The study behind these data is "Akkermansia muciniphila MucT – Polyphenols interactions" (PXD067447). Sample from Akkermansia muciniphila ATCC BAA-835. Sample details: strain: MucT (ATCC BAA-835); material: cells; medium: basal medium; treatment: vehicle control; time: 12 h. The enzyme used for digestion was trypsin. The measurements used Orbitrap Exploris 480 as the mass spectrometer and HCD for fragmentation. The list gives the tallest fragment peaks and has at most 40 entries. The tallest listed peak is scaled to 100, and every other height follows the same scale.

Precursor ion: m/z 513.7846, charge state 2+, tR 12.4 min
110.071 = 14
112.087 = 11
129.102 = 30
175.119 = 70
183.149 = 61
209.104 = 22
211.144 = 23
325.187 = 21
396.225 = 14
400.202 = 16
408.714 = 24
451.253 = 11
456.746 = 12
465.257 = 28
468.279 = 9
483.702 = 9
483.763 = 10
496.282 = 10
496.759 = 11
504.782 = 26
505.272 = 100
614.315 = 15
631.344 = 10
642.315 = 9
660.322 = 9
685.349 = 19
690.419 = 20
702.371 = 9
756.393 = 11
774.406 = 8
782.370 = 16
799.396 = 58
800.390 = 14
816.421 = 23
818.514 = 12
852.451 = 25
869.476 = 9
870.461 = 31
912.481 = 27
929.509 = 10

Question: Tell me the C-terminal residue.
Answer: Arginine [R].

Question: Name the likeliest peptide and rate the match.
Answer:
1. PLNAYHRR, probability 0.99

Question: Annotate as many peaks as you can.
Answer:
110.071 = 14 [immonium H]
112.087 = 11 [immonium R-NH3]
129.102 = 30 [none]
175.119 = 70 [y1]
183.149 = 61 [a2]
209.104 = 22 [none]
211.144 = 23 [b2]
325.187 = 21 [b3]
396.225 = 14 [b4]
400.202 = 16 [y6-NH3 2+]
408.714 = 24 [y6 2+]
451.253 = 11 [y3-NH3]
456.746 = 12 [y7-NH3 2+]
465.257 = 28 [y7 2+]
468.279 = 9 [y3]
483.702 = 9 [none]
483.763 = 10 [none]
496.282 = 10 [none]
496.759 = 11 [none]
504.782 = 26 [precursor-H2O 2+]
505.272 = 100 [precursor-NH3 2+]
614.315 = 15 [y4-NH3]
631.344 = 10 [y4]
642.315 = 9 [none]
660.322 = 9 [none]
685.349 = 19 [y5-NH3]
690.419 = 20 [none]
702.371 = 9 [none]
756.393 = 11 [none]
774.406 = 8 [none]
782.370 = 16 [none]
799.396 = 58 [y6-NH3]
800.390 = 14 [none]
816.421 = 23 [y6]
818.514 = 12 [none]
852.451 = 25 [b7]
869.476 = 9 [none]
870.461 = 31 [none]
912.481 = 27 [y7-NH3]
929.509 = 10 [y7]

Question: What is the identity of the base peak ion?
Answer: The ion at m/z 505.272 is precursor-NH3 2+, corresponding to the whole peptide after loss of ammonia.

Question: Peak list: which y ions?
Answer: y1, y3, y4, y6 and y7.